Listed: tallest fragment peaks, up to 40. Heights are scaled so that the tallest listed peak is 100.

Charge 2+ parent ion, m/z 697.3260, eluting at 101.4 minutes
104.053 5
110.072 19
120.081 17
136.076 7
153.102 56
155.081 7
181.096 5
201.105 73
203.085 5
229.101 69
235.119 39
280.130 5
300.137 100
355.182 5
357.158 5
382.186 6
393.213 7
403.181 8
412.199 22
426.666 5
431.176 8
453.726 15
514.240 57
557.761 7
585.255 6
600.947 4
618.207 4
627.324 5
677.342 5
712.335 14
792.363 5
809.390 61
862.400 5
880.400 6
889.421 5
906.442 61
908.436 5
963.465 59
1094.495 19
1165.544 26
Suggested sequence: PMAMGPPPTPHFN [secure]
Formula: C63H92N16O16S2
Precursor mass error: +4.0 ppm
Matched intensity: 86%
Backbone bonds with an ion: 8 of 12
Protein match: SWI/SNF complex subunit SMARCC1 (SMARCC1, Q92922)
Position in protein: 545-557
Protein's organism: Homo sapiens
Precursor neutral mass: 1392.637 Da
Stretches of unproven order: P1-M2, P8-T9, P10-H11, F12-N13
Peak assignments: 280.130 = y2+, 514.240 = y4+, 712.335 = y6+, 809.390 = y7+, 906.442 = y8+, 453.726 = y8++, 963.465 = y9+, 1094.495 = y10+, 1165.544 = y11+, 229.101 = b2+, 300.137 = b3+, 431.176 = b4+, 585.255 = b6+, 880.400 = b9+, 557.761 = b11++, 792.363 = y7-NH3+, 889.421 = y8-NH3+, 862.400 = b9-H2O+, 201.105 = a2+, 403.181 = a4+, 155.081 = internal GP, 203.085 = internal MA, 235.119 = internal PH, 357.158 = internal AMGP, 382.186 = internal PHF, 393.213 = internal PPPT, 627.324 = internal PPPTPH, 677.342 = internal PPTPHF, 104.053 = immonium M, 110.072 = immonium H, 120.081 = immonium F

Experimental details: Organism(s): Homo sapiens. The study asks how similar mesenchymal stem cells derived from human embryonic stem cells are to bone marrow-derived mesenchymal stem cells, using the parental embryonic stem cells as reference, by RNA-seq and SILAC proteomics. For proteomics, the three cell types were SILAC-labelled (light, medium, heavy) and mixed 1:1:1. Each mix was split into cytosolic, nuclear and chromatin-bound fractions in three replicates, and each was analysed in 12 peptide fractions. Sample details: material: cultured cells; method: SILAC triplex (light, medium, heavy), Q Exactive HCD DDA; mixed cell types: embryonic stem cells, embryonic stem cell-derived MSC, bone marrow-derived MSC; extract: nuclear protein fraction; fraction: 9. The fragmentation method was HCD.